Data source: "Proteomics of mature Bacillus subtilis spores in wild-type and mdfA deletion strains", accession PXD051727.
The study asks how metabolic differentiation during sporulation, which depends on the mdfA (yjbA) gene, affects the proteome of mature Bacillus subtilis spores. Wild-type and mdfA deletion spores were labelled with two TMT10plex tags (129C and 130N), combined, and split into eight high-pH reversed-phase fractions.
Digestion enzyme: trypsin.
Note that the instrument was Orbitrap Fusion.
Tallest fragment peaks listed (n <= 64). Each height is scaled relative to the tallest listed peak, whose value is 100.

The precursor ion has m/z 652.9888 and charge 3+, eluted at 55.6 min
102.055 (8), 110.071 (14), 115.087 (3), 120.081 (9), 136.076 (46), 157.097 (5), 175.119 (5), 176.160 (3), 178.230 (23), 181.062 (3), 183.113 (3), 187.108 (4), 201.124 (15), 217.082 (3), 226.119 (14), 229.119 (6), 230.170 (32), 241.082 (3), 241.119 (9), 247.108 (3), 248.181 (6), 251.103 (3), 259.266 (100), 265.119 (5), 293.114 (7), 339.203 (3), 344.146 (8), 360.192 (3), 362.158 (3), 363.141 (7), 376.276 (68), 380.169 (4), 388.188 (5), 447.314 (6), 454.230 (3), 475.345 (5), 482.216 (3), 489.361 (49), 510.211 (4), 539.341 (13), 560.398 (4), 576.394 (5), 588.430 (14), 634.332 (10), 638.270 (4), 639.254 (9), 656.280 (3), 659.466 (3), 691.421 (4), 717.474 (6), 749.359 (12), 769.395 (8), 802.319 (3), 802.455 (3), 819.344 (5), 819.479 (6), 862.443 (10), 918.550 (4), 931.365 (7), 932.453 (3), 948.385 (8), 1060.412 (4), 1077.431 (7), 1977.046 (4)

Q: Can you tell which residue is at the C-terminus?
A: K, lysine.

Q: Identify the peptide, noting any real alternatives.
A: QNHFEYEEYEVLK[+229.1629], 0.99

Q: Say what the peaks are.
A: imm(E) at 102.06, imm(H) at 110.07, imm(F) at 120.08, imm(Y) at 136.08, int. EV-CO at 201.12, int. EV at 229.12, whole tag at 230.17, int. EY-CO at 265.12, int. EY at 293.11, b3-H2O at 362.16, b3-NH3 at 363.14, y1 at 376.28, b3 at 380.17, y2 at 489.36, b4-NH3 at 510.21, y3 at 588.43, b5-H2O at 638.27, b5-NH3 at 639.25, b5 at 656.28, y4 at 717.47, b6-NH3 at 802.32, b6 at 819.34, b7-NH3 at 931.37, b7 at 948.39, b8-NH3 at 1060.41, b8 at 1077.43

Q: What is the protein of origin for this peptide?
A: Uncharacterized ABC transporter ATP-binding protein YkpA (ykpA, O31716), residues 71 to 83.

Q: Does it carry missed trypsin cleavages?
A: It has none.